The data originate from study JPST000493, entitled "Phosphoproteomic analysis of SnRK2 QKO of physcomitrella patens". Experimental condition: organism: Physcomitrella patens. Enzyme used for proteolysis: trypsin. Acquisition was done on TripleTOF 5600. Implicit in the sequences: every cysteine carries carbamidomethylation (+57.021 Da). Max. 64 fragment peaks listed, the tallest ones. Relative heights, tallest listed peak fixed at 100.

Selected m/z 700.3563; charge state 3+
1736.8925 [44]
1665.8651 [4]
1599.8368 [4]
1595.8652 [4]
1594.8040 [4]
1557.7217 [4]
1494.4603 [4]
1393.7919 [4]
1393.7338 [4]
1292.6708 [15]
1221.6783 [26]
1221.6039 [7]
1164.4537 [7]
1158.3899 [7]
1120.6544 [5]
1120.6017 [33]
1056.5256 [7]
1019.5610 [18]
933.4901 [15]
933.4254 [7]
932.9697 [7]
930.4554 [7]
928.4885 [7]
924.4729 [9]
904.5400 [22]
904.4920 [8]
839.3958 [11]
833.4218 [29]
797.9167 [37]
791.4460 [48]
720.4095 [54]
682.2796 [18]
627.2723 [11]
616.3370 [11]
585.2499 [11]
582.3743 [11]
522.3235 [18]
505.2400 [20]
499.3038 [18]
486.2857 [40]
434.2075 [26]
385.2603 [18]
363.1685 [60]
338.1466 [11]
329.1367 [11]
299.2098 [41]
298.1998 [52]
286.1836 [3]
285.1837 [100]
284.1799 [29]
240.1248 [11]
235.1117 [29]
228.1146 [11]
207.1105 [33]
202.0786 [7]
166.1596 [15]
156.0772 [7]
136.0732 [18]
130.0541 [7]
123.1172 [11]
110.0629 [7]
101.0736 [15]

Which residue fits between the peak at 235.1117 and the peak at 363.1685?
The observed gap, 128.0568, agrees with the residue mass of glutamine (Q), 128.0586.

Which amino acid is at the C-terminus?
R (arginine).

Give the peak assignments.
imm(Y) (136.0732), a2 (207.1105), b2 (235.1117), b3 (363.1685), y3 (385.2603), b4 (434.2075), b5 (505.2400), y4 (522.3235), y6 (720.4095), y7 (791.4460), y15^2 (797.9167), y16^2 (833.4218), y8 (904.5400), y18-17^2 (924.4729), y18^2 (932.9697), y9 (1019.5610), y10 (1120.6017), y11 (1221.6783), y12 (1292.6708), y13 (1393.7338), y15 (1594.8040), y16 (1665.8651), y17 (1736.8925)

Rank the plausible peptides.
{"AYQAASNTATTDLAPTHPIR": 0.99}

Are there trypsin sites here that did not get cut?
No site was missed.